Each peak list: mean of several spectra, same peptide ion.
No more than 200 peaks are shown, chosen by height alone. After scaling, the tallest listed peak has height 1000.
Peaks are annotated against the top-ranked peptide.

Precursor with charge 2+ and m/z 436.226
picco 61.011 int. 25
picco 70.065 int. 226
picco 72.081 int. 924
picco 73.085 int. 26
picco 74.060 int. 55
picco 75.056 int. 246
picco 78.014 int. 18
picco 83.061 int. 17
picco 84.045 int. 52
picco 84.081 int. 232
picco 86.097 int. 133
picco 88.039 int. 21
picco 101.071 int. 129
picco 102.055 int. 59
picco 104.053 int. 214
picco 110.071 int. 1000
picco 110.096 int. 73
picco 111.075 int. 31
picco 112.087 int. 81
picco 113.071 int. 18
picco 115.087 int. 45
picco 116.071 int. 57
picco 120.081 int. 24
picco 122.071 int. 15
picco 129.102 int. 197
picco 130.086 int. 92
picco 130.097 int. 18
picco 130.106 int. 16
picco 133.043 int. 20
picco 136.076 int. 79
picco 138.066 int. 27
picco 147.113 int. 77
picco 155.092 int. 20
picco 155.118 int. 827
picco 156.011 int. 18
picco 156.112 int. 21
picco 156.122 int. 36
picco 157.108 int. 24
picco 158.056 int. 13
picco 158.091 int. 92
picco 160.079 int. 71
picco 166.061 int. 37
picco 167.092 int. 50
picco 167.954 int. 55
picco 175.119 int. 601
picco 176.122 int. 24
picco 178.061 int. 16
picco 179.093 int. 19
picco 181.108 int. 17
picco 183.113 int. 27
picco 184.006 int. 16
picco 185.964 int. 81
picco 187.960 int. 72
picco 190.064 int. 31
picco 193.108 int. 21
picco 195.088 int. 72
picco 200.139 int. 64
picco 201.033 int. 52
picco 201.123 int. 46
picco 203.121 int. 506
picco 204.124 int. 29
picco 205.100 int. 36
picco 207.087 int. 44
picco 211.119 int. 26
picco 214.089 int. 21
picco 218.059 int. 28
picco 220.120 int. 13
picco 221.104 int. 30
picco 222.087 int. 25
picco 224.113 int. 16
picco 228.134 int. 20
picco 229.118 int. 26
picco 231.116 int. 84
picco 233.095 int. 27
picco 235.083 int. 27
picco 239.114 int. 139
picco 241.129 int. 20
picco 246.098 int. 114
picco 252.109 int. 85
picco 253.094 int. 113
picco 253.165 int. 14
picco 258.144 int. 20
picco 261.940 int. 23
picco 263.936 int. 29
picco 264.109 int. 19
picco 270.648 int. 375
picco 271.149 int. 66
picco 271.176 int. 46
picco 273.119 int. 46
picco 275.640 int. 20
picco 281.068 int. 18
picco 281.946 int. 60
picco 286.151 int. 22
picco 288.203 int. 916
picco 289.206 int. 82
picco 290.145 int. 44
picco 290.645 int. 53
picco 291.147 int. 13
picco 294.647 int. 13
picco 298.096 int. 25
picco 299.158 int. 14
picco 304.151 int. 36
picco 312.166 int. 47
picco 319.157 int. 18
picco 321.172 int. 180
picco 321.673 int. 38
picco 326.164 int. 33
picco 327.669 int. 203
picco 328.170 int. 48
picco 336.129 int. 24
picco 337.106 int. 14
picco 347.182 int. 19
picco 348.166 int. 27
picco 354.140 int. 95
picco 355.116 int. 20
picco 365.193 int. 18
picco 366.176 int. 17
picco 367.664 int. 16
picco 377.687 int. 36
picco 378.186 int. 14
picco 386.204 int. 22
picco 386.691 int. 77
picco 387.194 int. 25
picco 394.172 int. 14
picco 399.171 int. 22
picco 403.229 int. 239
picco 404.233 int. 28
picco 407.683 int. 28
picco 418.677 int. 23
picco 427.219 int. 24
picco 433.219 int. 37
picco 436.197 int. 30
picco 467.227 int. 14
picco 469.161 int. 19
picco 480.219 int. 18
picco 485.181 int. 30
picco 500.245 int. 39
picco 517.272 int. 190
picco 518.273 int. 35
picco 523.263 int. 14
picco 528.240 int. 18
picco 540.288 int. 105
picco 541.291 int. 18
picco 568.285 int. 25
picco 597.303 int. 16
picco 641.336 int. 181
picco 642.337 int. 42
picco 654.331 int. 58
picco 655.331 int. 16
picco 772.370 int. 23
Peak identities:
ion	m/z
y1	175.119
y2	288.203
y3	403.229
y4	540.288
y4++	270.648
y5	641.336
y5++	321.172
y6	772.370
y6++	386.691
b2	231.116
y1-H2O	157.108
y1-NH3	158.091
y2-NH3	271.176
y3-NH3	386.204
y4-NH3	523.263
y5-H2O++	312.166
y6-H2O++	377.687
a2	203.121
prec-H2O++	427.219
int. DL-CO	201.123
int. MT-CO	205.100
int. TH-CO	211.119
int. TH-H2O	221.104
int. DL	229.118
int. MT	233.095
int. TH	239.114
int. HD	253.094
int. THD-H2O	336.129
int. THD	354.140
int. HDL	366.176
int. THDL	467.227
int. MTHD	485.181
V immonium	72.081
T immonium	74.060
L/I immonium	86.097
D immonium	88.039
M immonium	104.053
H immonium	110.071
R-NH3 immonium	112.087
V immonium 13C	73.085
H immonium 13C	111.075
y1 13C	176.122
a2 13C	204.124
y4++ 13C	271.149
y2 13C	289.206
y5++ 13C	321.673
y6-H2O++ 13C	378.186
y6++ 13C	387.194
y3 13C	404.233
y4 13C	541.291
y5 13C	642.337
Peptide call: VMTHDLR [confident, 99%]
Modifications: none
Formula: C36H62N12O11S
Bonds covered: 6 of 6
Stretches of unproven order: none

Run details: Species sampled: Escherichia coli. Fragmentation technique: HCD.